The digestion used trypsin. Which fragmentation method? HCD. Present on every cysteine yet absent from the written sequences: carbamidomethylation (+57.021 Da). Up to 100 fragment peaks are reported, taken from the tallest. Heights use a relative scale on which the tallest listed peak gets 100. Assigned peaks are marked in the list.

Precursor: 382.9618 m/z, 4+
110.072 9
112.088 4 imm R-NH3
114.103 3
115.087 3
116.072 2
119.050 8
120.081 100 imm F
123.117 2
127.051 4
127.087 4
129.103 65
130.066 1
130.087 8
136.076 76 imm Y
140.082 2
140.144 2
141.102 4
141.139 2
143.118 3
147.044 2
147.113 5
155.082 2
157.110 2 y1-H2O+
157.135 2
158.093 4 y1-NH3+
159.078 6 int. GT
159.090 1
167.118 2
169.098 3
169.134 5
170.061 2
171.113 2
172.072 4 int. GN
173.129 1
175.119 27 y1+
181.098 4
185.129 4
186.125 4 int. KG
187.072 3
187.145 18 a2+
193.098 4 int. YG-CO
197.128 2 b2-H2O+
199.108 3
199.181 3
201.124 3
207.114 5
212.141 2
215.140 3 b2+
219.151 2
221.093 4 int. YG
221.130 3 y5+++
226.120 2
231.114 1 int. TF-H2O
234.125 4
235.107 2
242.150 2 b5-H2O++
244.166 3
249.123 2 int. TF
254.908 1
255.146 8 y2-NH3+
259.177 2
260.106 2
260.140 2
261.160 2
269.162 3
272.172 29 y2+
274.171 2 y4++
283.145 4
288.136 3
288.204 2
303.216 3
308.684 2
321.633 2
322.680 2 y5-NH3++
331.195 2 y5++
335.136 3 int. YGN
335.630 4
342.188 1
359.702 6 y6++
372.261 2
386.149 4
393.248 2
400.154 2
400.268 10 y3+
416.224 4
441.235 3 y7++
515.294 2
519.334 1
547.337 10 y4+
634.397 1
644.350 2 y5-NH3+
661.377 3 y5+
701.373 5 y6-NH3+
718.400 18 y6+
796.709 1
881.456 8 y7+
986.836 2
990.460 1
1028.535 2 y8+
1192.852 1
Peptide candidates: {"TLKGTFYGNFKPR": "99%"}
Modifications: none
Explained intensity: 61%
Bond coverage: 9 of 12
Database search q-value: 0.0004
Observed mass: 1527.818 Da